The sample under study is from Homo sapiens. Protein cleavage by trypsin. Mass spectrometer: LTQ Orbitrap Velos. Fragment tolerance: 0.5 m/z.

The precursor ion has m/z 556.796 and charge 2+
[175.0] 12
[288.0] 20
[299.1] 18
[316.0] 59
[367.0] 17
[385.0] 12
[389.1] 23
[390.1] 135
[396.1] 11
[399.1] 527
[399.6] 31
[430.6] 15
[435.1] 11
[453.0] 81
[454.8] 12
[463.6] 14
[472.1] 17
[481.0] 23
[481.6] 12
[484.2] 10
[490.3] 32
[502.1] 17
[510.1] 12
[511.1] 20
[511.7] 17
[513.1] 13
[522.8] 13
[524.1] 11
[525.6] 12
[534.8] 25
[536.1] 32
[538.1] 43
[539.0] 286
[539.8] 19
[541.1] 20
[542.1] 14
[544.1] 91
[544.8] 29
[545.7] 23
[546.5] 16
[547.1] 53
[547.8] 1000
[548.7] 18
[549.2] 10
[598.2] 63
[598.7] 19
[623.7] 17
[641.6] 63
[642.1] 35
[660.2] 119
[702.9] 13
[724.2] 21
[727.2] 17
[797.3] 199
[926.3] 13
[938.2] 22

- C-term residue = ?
  It is arginine (R).

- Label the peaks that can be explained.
  * 389.1 = y3
* 660.2 = y6
* 797.3 = y7
* 399.1 = y7^2
* 316.0 = b2
* 453.0 = b3
* 724.2 = b6
* 938.2 = b8
* 642.1 = y6-H2O
* 390.1 = y7-H2O^2
* 536.1 = b4-H2O
* 547.8 = parent-H2O^2

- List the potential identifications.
  WEHTGLTLR (prob. 0.99)

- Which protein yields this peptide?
  Apolipoprotein B-100 (APOB, P04114), residues 4090 to 4098.

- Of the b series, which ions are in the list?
  b2, b3, b6 and b8.

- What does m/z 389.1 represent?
  m/z 389.1 is y3: the last 3 residues (TLR), charge 1+.